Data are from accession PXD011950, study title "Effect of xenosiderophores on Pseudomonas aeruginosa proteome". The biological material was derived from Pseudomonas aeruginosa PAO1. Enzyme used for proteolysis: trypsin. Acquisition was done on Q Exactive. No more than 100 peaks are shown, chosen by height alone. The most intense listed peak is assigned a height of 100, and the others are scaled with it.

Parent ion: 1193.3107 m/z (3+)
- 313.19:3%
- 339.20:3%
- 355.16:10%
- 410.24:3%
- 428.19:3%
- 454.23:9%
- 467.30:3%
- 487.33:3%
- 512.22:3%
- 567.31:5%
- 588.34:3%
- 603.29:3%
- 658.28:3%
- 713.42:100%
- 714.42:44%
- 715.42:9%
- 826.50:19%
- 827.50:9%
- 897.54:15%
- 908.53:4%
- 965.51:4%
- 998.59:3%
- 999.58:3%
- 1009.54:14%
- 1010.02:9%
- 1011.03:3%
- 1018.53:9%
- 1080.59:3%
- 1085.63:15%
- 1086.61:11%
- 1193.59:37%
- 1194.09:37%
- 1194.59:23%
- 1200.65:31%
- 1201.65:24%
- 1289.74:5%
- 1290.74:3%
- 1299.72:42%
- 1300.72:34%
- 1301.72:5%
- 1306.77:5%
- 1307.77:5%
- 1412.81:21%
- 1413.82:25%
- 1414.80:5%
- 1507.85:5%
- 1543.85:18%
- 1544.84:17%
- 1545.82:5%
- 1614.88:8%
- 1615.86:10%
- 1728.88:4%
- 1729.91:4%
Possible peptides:
#1 QLAEKPGAIATLIAETGGQNAMIVDSTALPEQVIK (prob. 90%)
PTMs: none
Chemical formula: C156H265N41O52S
Theoretical neutral mass: 3576.9073 Da
Error: +0.8 ppm
Matched intensity: 74%
Backbone bonds with an ion: 15 of 34
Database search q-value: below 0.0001
Order not fixed by the main ion series: Q1-A3, E4-I9, A10-T11, A14-N20, P30-E31, Q32-K35
Assignments:
y6+ 713.42
y6+ M+1 714.42
y12+ 1299.72
y12+ M+1 1300.72
y11+ 1200.65
y13+ M+1 1413.82
y11+ M+1 1201.65
y13+ 1412.81
y7+ 826.50
y14+ 1543.85
y14+ M+1 1544.84
y10+ 1085.63
y8+ 897.54
b21-NH3++ 1009.54
int PEQ 355.16
y7+ M+1 827.50
int PEQV 454.23
y6+ M+2 715.42
y15+ 1614.88
int PEQVI 567.31
b13-NH3+ 1289.74
b13+ 1306.77
b13+ M+1 1307.77
y12+ M+2 1301.72
b9+ 908.53
y4+ 487.33
b13-NH3+ M+1 1290.74
b11+ 1080.59
y9+ 998.59
b12-H2O++ 588.34
int PGAI 339.20
int PGAIA 410.24
b3+ 313.19